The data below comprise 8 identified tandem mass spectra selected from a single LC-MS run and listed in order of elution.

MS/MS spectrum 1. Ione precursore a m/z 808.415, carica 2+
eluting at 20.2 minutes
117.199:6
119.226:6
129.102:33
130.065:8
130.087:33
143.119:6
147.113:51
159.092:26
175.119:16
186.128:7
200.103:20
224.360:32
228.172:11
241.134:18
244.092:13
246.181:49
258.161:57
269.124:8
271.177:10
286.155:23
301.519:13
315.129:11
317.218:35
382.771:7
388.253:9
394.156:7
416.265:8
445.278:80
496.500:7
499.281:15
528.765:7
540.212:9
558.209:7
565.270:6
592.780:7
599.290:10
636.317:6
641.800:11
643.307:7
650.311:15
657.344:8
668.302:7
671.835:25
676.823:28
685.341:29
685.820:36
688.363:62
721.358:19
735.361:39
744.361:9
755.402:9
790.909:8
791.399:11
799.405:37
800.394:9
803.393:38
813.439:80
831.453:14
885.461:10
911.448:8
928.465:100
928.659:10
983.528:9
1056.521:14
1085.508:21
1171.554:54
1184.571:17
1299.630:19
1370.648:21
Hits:
  WVGRGEKN[Deamidated]GADGAAVK (prob. 0.99)
PTMs: deamidation on N8 | Molecular formula: C69H110N22O23 | Explained intensity: 72% | Measured neutral mass: 1614.815 Da
Peak assignments:
y1 +K: 147.113
y2 +V: 246.181
y3 +A: 317.218
y4 +A: 388.253
y5 +G: 445.278
y8 +GAD: 688.363
y9 +N[Deamidated]: 803.393
b2 +WV: 286.155
b4 +GR: 499.281
b6 +GE: 685.341
b7 +K: 813.439
b8 +N[Deamidated]: 928.465
b10 +GA: 1056.521
b10(2+): 528.765
b11 +D: 1171.554
b13(2+) +GA: 650.311
b14 +A: 1370.648
b14(2+): 685.820
b15(2+) +V: 735.361
y1-H2O: 129.102
y1-NH3: 130.087
y2-H2O: 228.172
b8-NH3: 911.448
b13-NH3(2+): 641.800
b14-H2O(2+): 676.823
a2: 258.161
a6: 657.344
p-H2O(2+): 799.405
int(GAA): 200.103
int(N[Deamidated]GA): 244.092
int(ADGA): 315.129
imm(W): 159.092

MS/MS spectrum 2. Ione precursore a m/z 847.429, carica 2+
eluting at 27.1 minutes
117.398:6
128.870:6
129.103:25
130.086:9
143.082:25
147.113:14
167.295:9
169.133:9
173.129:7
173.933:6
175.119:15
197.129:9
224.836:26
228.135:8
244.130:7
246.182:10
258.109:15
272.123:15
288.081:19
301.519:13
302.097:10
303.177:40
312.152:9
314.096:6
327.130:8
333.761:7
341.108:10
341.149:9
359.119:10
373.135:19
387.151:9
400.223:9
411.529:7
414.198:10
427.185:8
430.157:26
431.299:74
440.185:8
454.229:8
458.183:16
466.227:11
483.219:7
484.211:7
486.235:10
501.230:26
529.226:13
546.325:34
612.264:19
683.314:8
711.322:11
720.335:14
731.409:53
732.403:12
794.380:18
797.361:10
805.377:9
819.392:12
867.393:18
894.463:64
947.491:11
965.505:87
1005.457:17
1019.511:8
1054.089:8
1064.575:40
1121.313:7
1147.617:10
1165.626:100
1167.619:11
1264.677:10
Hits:
  AADDGVTVAYGQN[Deamidated]GKVK (prob. 0.99)
PTMs: deamidation on N13 | Molecular formula: C72H116N20O27 | Explained intensity: 59% | Measured neutral mass: 1692.843 Da
Peak assignments:
y1 +K: 147.113
y2 +V: 246.182
y4 +GK: 431.299
y5 +N[Deamidated]: 546.325
y7 +GQ: 731.409
y8 +Y: 894.463
y9 +A: 965.505
y10 +V: 1064.575
y11 +T: 1165.626
b2 +AA: 143.082
b3 +D: 258.109
b4 +D: 373.135
b5 +G: 430.157
b6 +V: 529.226
y1-H2O: 129.103
y1-NH3: 130.086
y11-H2O: 1147.617
b7-H2O: 612.264
a6: 501.230
int(DGV): 272.123
int(DDG): 288.081
int(ADD): 302.097
int(ADDG): 359.119
int(DDGV): 387.151

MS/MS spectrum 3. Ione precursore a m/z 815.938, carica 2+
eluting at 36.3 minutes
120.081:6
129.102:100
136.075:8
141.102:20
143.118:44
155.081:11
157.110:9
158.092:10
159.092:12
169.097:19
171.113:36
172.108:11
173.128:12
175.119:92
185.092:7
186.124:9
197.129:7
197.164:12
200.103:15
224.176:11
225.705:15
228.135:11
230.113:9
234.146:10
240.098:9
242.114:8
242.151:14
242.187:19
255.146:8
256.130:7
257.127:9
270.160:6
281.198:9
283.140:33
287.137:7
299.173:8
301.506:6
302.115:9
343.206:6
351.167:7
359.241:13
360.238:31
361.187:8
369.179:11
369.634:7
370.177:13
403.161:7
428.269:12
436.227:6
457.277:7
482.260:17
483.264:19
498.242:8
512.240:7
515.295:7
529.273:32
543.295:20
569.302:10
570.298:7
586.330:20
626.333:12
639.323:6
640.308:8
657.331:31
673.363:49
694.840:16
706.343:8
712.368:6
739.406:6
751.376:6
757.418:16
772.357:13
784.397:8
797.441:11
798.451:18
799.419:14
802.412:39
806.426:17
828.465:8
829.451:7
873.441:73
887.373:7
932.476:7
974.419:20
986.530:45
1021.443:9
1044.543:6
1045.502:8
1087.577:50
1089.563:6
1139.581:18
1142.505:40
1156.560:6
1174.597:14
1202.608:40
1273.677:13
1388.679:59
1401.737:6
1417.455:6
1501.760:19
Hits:
  KLWDTLAESPEGKR isolated at M+1 (prob. 0.99)
PTMs: none | Molecular formula: C72H116N20O23 | Explained intensity: 45% | Measured neutral mass: 1629.861 Da (M+1 peak)
Peak assignments:
y1 +R: 175.119
y3 +GK: 360.238
y5 +PE: 586.330
y6 +S: 673.363
y7 +E: 802.412
y8 +A: 873.441
y9 +L: 986.530
y10 +T: 1087.577
y11 +D: 1202.608
y12 +W: 1388.679
y12(2+): 694.840
y13 +L: 1501.760
y13(2+): 751.376
b2 +KL: 242.187
b3 +W: 428.269
b4 +D: 543.295
b6 +TL: 757.418
b7 +A: 828.465
b9 +ES: 1044.543
y1-H2O: 157.110
y1-NH3: 158.092
y3-NH3: 343.206
y5-NH3: 569.302
y7-H2O: 784.397
b2-H2O: 224.176
b5-H2O: 626.333
b6-H2O: 739.406
p-H2O(2+): 806.426
int(SP): 185.092
int(GK): 186.124
int(WD): 302.115
int(WDT): 403.161
imm(W): 159.092

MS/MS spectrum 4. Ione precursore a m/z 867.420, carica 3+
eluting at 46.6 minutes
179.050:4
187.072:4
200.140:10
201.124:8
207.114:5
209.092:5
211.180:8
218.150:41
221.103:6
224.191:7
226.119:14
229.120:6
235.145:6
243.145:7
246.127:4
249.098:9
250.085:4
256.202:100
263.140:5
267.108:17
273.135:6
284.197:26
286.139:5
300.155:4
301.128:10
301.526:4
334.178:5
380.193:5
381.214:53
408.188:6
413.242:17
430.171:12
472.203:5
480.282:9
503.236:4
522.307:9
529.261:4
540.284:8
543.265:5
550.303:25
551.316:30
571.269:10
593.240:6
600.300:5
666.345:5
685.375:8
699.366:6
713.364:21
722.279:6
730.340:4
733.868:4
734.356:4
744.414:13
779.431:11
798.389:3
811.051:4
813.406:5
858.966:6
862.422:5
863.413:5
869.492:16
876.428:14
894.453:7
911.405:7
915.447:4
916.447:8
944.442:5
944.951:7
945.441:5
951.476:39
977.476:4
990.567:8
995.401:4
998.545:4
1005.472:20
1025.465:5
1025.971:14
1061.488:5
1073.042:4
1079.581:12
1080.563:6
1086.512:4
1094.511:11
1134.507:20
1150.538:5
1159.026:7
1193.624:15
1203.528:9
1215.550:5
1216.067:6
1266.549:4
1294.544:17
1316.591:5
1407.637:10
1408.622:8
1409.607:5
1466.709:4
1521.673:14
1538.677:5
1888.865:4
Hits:
  [Carbamidomethyl]-LLEHYYEEC[Carbamidomethyl]LNKGDLDAVYAK (prob. 0.85)
PTMs: carbamidomethylation on the N-terminus and carbamidomethylation on C9 | Molecular formula: C116H174N28O38S | Explained intensity: 73% | Measured neutral mass: 2599.238 Da
Peak assignments:
y2 +AK: 218.150
y3 +Y: 381.214
y4 +V: 480.282
y5 +A: 551.316
y6 +D: 666.345
y7 +L: 779.431
y8 +D: 894.453
y9 +G: 951.476
y10 +K: 1079.581
y10(2+): 540.284
y11 +N: 1193.624
y13 +C[Carbamidomethyl]L: 1466.709
y13(2+): 733.868
y14(2+) +E: 798.389
y16(2+) +YE: 944.442
y17(2+) +Y: 1025.971
y18(2+) +H: 1094.511
y19(2+) +E: 1159.026
y20(2+) +L: 1215.550
b2 +[Carbamidomethyl]-LL: 284.197
b3 +E: 413.242
b4 +H: 550.303
b5 +Y: 713.364
b6 +Y: 876.428
b7 +E: 1005.472
b7(2+): 503.236
b8 +E: 1134.507
b9 +C[Carbamidomethyl]: 1294.544
b10 +L: 1407.637
b11 +N: 1521.673
b14(2+) +KGD: 911.405
b16(2+) +LD: 1025.465
y2-H2O: 200.140
y2-NH3: 201.124
a2: 256.202
a4: 522.307
a7: 977.476
a9: 1266.549
int(DA): 187.072
int(DL): 229.120
int(VY-CO): 235.145
int(NK): 243.145
int(EH-H2O): 249.098
int(VY): 263.140
int(EH): 267.108
int(HY-CO): 273.135
int(GDL): 286.139
int(LDA): 300.155
int(HY): 301.128
int(AVY): 334.178
int(LEH): 380.193
int(EHY): 430.171
int(EHYY): 593.240
y16(2+) M+1: 944.951

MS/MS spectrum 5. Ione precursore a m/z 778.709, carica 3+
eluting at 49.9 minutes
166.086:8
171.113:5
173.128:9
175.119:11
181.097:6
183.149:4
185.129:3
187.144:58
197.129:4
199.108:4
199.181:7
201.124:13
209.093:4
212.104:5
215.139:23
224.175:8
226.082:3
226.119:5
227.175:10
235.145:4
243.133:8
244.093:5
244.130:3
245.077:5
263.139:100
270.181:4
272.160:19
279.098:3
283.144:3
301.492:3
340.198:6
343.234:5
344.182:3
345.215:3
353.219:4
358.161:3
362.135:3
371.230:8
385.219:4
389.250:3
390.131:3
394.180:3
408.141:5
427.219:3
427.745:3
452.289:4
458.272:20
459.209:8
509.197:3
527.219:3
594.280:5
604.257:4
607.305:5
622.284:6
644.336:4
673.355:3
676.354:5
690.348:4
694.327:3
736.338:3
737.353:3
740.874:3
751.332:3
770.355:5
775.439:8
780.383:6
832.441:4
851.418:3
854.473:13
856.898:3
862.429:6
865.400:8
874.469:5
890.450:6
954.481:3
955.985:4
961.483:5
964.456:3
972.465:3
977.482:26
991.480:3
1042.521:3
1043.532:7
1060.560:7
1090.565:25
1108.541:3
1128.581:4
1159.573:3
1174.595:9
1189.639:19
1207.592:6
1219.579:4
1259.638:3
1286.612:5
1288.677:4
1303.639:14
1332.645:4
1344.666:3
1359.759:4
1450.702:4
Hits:
  TLEDYFPNKVHQQEVNEPF (prob. 0.99)
PTMs: none | Molecular formula: C106H152N26O34 | Explained intensity: 36% | Measured neutral mass: 2333.105 Da
Peak assignments:
y1 +F: 166.086
y2 +P: 263.139
b2 +TL: 215.139
b3 +E: 344.182
b4 +D: 459.209
b5 +Y: 622.284
b9: 1108.541
b10 +V: 1207.592
b11 +H: 1344.666
b14(2+) +QQE: 865.400
y12-H2O: 1450.702
b2-H2O: 197.129
b5-H2O: 604.257
b6-H2O: 751.332
b14-NH3(2+): 856.898
a2: 187.144
a5: 594.280
int(PNK): 340.198
int(LED): 358.161
int(EDY-H2O): 390.131
int(EDY): 408.141

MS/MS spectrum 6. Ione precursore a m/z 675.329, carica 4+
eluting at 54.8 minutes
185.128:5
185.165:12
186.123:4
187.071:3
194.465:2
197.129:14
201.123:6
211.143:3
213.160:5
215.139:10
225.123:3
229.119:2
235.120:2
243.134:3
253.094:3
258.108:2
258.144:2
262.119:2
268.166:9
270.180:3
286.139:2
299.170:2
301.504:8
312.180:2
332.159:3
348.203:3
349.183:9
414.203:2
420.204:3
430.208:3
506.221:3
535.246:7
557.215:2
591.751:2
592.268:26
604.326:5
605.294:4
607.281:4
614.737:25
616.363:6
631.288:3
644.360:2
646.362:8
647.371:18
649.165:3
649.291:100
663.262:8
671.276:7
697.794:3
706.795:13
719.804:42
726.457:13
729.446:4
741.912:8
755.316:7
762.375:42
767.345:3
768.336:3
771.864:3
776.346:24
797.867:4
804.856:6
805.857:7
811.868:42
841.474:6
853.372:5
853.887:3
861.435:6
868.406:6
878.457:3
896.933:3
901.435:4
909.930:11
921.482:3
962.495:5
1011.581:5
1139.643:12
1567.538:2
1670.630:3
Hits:
  LPHDGTREC[Carbamidomethyl]DAADLALTVLGGGESSR isolated at M+1 (prob. 0.90)
PTMs: carbamidomethylation on C9 | Molecular formula: C110H181N35O42S | Explained intensity: 60% | Measured neutral mass: 2697.287 Da (M+1 peak)
Peak assignments:
y3 +SSR: 349.183
y5 +GE: 535.246
y6 +G: 592.268
y7 +G: 649.291
y8 +L: 762.375
y9 +V: 861.435
y10 +T: 962.495
b2 +LP: 211.143
b3 +H: 348.203
b13(2+): 719.804
b14(2+) +L: 776.346
b15(2+) +A: 811.868
b16(2+) +L: 868.406
y3-NH3: 332.159
b14-H2O(2+): 767.345
b17-H2O(2+): 909.930
int(LA): 185.128
int(VL-CO): 185.165
int(DA): 187.071
int(LT-H2O): 197.129
int(TV): 201.123
int(VL): 213.160
int(LT): 215.139
int(DL): 229.119
int(PH): 235.120
int(HD): 253.094
int(DAA): 258.108
int(VLG): 270.180

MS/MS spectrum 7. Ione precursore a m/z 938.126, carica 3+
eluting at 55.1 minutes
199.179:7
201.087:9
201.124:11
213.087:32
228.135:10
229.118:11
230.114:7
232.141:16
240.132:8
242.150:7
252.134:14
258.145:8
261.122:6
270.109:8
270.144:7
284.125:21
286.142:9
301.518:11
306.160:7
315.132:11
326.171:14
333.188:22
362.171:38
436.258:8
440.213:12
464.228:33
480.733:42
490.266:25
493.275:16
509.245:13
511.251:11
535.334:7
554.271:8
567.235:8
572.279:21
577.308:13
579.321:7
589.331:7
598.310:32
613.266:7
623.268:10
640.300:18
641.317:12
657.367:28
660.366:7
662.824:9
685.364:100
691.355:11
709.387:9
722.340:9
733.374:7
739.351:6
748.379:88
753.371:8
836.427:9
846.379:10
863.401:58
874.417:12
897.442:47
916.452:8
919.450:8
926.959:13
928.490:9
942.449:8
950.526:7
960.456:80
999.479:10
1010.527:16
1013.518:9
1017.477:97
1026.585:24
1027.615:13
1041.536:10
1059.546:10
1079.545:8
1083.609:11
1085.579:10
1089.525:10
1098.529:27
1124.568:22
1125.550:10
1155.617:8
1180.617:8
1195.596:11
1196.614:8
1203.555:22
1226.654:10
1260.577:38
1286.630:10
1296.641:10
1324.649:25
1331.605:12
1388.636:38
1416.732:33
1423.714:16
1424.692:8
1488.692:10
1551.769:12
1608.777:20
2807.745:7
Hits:
  ARDTGALPDLNAEVGAGWGPN[Deamidated]GNIMTGR isolated at M+1 (prob. 0.90)
PTMs: deamidation on N21 | Molecular formula: C118H187N37O41S | Explained intensity: 65% | Measured neutral mass: 2811.356 Da (M+1 peak)
Peak assignments:
y2 +GR: 232.141
y3 +T: 333.188
y4 +M: 464.228
y5 +I: 577.308
y6 +N: 691.355
y7 +G: 748.379
y8 +N[Deamidated]: 863.401
y9 +P: 960.456
y9(2+): 480.733
y10 +G: 1017.477
y10(2+): 509.245
y11 +W: 1203.555
y12 +G: 1260.577
y13 +A: 1331.605
y14 +G: 1388.636
b6: 572.279
b7 +L: 685.364
b9 +PD: 897.442
b10 +L: 1010.527
b11 +N: 1124.568
b12 +A: 1195.596
b12(2+): 598.310
b13 +E: 1324.649
b13(2+): 662.824
b14 +V: 1423.714
b16 +GA: 1551.769
b17 +G: 1608.777
y8-NH3: 846.379
y9-H2O: 942.449
y10-H2O: 999.479
b6-H2O: 554.271
b9-H2O(2+): 440.213
a7: 657.367
int(AE): 201.087
int(DL-CO): 201.124
int(PD): 213.087
int(LN): 228.135
int(DL): 229.118
int(TGA): 230.114
int(GAL): 242.150
int(GPN[Deamidated]): 270.109
int(EVG): 286.142
int(NAE): 315.132
int(LPD): 326.171
int(PDLNA): 511.251

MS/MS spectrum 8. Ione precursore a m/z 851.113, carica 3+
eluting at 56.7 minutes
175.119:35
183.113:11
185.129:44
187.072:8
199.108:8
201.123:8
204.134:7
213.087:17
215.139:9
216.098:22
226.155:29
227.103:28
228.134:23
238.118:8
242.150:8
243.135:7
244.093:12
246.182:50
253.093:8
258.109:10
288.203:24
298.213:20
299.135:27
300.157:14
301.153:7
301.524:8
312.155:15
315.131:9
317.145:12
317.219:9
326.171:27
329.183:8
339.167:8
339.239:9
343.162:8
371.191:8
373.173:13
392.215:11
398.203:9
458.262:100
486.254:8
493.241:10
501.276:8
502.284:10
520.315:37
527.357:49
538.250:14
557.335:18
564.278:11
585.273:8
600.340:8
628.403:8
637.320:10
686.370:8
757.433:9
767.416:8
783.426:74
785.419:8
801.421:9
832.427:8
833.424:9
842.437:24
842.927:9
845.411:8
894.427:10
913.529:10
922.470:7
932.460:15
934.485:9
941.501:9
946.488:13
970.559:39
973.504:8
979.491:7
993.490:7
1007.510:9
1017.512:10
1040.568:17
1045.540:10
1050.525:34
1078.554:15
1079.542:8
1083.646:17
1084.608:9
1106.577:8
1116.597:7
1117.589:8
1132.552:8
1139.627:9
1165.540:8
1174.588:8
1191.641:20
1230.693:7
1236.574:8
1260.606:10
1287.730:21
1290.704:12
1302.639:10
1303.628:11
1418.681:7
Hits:
  AILADAGLTHDLVGADAYPEVPDVK isolated at M+1 (prob. 0.99)
PTMs: none | Molecular formula: C114H180N28O38 | Explained intensity: 38% | Measured neutral mass: 2550.317 Da (M+1 peak)
Peak assignments:
y2 +VK: 246.182
y4 +PD: 458.262
y5 +V: 557.335
y6 +E: 686.370
y7 +P: 783.426
y7(2+): 392.215
y8 +Y: 946.488
y10 +DA: 1132.552
y12 +GA: 1260.606
b2 +AI: 185.129
b3 +L: 298.213
b11: 1078.554
b12 +L: 1191.641
b13 +V: 1290.704
y23-H2O(2+): 1174.588
int(VGA): 228.134
int(AGL): 242.150
int(DAG): 244.093
int(ADA): 258.109
int(LAD): 300.157
int(VPD): 312.155
int(ADAG): 315.131
int(PEV): 326.171
int(VGAD): 343.162
int(LADA): 371.191
int(PEVPD): 538.250
int(PEVPDV): 637.320

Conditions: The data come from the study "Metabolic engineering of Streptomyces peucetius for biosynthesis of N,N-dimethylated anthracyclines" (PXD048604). Taxonomy: Streptomyces peucetius subsp. caesius. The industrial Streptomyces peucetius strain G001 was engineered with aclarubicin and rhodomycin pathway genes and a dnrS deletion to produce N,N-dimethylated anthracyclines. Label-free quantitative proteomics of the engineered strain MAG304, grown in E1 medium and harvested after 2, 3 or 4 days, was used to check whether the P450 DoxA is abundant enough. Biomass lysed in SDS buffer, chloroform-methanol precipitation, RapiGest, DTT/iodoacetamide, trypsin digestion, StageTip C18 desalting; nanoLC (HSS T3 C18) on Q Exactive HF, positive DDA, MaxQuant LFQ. The peptides come from proteins digested with trypsin. Spectra were recorded on Q Exactive HF using HCD fragmentation.